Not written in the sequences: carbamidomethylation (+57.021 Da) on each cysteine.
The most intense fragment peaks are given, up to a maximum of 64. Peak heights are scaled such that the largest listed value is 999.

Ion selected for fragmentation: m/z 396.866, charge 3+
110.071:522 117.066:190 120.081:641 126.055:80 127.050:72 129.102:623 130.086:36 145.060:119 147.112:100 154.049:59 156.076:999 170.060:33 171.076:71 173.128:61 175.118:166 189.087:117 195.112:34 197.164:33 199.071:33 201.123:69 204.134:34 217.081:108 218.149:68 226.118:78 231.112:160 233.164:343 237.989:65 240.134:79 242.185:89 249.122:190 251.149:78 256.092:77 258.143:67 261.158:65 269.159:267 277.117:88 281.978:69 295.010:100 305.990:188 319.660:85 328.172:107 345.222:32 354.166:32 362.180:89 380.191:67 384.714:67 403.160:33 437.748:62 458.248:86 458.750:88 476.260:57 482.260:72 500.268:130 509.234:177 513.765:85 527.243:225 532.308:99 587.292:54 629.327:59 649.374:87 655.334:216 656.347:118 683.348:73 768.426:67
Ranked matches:
  GSEFLKEELH [confident, 99%]
Mods: none | Chemical formula: C53H81N13O18 | Calculated mass: 1187.5823 Da | Taxon: Homo sapiens | Observed mass: 1187.576 Da
Ions assigned: y1+ at 156.076, y2+ at 269.159, y4+ at 527.243, y5+ at 655.334, y5++ at 328.172, y6+ at 768.426, y6++ at 384.714, y7++ at 458.248, b2+ at 145.060, y2-H2O+ at 251.149, y3-H2O+ at 380.191, y4-H2O+ at 509.234, y5-NH3++ at 319.660, y8-H2O++ at 513.765, b2-H2O+ at 127.050, b3-H2O+ at 256.092, b4-H2O+ at 403.160, a2+ at 117.066, internal SE-CO at 189.087, internal SE-H2O at 199.071, internal SE at 217.081, internal FL-CO at 233.164, internal KE-H2O at 240.134, internal LK at 242.185, internal EF-CO at 249.122, internal KE at 258.143, internal FL at 261.158, internal EF at 277.117, internal LKEE at 500.268, immonium H at 110.071, immonium F at 120.081, y7++ 13C at 458.750

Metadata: The analysed material came from Homo sapiens. Fragmentation method: HCD.